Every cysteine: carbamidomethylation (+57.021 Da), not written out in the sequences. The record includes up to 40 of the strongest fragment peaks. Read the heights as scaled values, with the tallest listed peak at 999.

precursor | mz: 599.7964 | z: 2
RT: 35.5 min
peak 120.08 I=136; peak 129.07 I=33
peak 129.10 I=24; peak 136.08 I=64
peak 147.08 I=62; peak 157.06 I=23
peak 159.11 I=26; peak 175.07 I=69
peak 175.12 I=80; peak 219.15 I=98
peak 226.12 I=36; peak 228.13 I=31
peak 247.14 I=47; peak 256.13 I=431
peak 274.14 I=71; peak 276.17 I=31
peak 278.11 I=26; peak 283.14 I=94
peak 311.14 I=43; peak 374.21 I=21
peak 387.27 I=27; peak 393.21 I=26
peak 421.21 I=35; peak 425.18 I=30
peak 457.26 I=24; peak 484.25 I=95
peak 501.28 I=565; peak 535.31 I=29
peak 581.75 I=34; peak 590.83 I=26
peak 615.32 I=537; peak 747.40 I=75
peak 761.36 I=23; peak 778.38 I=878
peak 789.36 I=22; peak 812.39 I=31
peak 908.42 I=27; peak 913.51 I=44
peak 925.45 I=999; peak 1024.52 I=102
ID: SSVFYNPQTR
Chance of being right: 99%
Also possible: none
Mods: none
Mass error: +0.3 ppm
Bond coverage: 7 of 9
Taxon: Pisum sativum
Assigned peaks: {"y1 +R": 175.12, "y2 +T": 276.17, "y4 +PQ": 501.28, "y5 +N": 615.32, "y6 +Y": 778.38, "y7 +F": 925.45, "y8 +V": 1024.52, "b2 +SS": 175.07, "b3 +V": 274.14, "b4 +F": 421.21, "y4-NH3": 484.25, "y6-NH3": 761.36, "y7-NH3": 908.42, "b2-H2O": 157.06, "b3-H2O": 256.13, "a2": 147.08, "a4": 393.21, "int. VF-CO": 219.15, "int. PQ": 226.12, "int. VF": 247.14, "int. YN": 278.11, "int. FY-CO": 283.14, "int. FY": 311.14, "int. FYN": 425.18, "imm(F)": 120.08, "imm(Y)": 136.08}

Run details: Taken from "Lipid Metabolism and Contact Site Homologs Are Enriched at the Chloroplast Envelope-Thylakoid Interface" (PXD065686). Sample origin: Lathyrus oleraceus. Proteins were cut into peptides with trypsin. Source instrument: Orbitrap Eclipse.